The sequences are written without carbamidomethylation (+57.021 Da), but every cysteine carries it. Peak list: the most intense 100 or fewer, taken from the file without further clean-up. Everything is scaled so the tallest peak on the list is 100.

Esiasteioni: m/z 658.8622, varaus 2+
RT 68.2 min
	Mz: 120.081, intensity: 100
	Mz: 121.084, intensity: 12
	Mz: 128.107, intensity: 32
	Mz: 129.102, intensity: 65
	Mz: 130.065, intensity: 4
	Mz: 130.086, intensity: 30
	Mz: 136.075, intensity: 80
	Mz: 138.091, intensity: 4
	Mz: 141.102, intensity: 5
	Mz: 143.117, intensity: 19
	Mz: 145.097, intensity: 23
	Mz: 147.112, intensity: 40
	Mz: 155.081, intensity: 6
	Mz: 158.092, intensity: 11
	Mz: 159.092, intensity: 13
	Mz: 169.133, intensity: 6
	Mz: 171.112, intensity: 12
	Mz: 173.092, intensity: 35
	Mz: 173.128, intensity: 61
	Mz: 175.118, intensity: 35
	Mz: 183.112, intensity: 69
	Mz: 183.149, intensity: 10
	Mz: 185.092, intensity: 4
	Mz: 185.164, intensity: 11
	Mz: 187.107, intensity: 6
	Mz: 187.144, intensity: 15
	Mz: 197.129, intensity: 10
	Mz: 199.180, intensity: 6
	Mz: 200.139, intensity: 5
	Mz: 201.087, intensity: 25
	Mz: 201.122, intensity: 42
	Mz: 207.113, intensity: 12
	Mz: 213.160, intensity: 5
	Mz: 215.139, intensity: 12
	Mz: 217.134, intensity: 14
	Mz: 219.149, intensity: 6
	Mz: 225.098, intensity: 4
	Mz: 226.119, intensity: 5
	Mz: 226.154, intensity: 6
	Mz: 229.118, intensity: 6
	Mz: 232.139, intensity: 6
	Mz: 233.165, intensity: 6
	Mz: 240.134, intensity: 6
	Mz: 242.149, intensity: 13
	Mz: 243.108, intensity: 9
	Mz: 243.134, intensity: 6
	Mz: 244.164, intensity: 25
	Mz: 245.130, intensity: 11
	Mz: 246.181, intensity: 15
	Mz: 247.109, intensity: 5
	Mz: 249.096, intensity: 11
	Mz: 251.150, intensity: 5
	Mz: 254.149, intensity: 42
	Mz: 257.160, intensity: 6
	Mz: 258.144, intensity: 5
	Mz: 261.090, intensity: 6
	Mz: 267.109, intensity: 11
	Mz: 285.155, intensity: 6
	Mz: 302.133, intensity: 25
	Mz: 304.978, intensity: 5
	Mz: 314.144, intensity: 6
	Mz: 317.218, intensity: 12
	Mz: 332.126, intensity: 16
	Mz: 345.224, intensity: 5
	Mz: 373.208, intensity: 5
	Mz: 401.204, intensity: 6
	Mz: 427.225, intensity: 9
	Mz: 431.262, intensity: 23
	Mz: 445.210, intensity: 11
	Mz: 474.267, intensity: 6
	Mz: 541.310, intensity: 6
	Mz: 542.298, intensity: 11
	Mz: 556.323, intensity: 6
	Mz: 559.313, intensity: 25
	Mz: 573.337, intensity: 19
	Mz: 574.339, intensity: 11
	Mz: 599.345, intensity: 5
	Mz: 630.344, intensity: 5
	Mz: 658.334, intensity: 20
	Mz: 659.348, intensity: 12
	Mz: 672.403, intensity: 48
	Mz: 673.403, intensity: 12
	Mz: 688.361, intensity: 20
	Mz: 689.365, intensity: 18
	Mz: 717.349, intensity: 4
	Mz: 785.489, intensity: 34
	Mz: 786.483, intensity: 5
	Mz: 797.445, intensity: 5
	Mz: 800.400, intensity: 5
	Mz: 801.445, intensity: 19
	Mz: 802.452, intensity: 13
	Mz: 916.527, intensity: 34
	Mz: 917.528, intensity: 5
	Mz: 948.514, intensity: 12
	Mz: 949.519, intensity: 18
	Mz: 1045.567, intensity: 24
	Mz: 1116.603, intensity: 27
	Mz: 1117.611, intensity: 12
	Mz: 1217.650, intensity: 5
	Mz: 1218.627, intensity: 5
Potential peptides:
1. VTAEMLLQNAVK (almost certain)
Modifications: none
Chemical formula: C57H101N15O18S
Monoisotopic mass: 1315.7170 Da
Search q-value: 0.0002
Protein: Sister chromatid cohesion protein DCC1 (DSCC1, Q14AI0)
Order not shown by the fragments: none
Fragment assignments:
y1-H2O	129.102
y1-NH3	130.086
y1	147.112
a2	173.128
b2-H2O	183.112
b2	201.122
a3	244.164
y2	246.181
b3-H2O	254.149
internal-NAV	285.155
internal-TAE	302.133
internal-QNA	314.144
y3	317.218
internal-AEM	332.126
a4	373.208
b4	401.204
y4	431.262
internal-AEML	445.210
y5-NH3	542.298
y5	559.313
y6	672.403
y6 isotope	673.403
y7	785.489
y8	916.527
y8 isotope	917.528
y9	1045.567
y10	1116.603
y10 isotope	1117.611
y11	1217.650

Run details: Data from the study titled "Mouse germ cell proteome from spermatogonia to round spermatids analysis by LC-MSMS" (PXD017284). Species: Mus musculus. Sample details: material: male germ cells; fraction: fraction 4. Peptides were produced with trypsin as the protease. The peptide ions were fragmented by HCD; the mass spectrometer was Q Exactive HF.